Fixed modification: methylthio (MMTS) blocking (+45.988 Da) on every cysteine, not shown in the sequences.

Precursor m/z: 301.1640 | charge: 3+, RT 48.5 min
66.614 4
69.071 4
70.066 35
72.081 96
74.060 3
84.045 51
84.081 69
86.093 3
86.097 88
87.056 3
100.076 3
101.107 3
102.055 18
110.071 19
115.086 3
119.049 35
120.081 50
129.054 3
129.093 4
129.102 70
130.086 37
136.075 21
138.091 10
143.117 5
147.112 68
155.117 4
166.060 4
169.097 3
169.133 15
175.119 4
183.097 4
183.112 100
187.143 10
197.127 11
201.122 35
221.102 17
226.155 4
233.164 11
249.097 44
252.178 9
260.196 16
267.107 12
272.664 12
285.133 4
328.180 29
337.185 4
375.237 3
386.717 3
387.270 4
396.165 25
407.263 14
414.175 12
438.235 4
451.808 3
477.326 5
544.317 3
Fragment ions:
72.081  imm V
86.097  imm L/I
129.102  y1-18
84.081  imm K-17
147.112  y1
84.045  imm E-18
120.081  imm F
249.097  int. EH-18
130.086  y1-17
201.122  a2
328.180  y5-18^2+
396.165  int. EHF-18
110.071  imm H
102.055  a1
260.196  y2
407.263  y3
414.175  int. EHF
272.664  y4^2+
267.107  int. EH
285.133  int. HF
337.185  y5^2+
544.317  y4
386.717  y6^2+
74.060  y1^2+
101.107  imm K
Top hit: EVEHFIK (confident, 99%)
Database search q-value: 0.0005
From protein: Delta(7)-sterol 5(6)-desaturase ERG3 (ERG3, P32353)
Organism: Saccharomyces cerevisiae
Precursor neutral mass: 900.470 Da
Stretches of unproven order: none

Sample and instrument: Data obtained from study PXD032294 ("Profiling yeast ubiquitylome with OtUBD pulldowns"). The sample material stems from Saccharomyces cerevisiae. Yeast grown in YPD to mid-log phase and lysed by cryogrinding with NEM. Lysate was native or urea-denatured, then pulled down with OtUBD or control resin and eluted with glycine pH 2.5. Proteins were MMTS-alkylated, trypsin-digested and analysed by LC-MS/MS on a Q Exactive. Conditions of this sample: material: whole cell lysate, affinity pulldown eluate; medium: YPD; time: mid-exponential phase. Protein digestion was performed with trypsin. The instrument in this experiment was Q Exactive.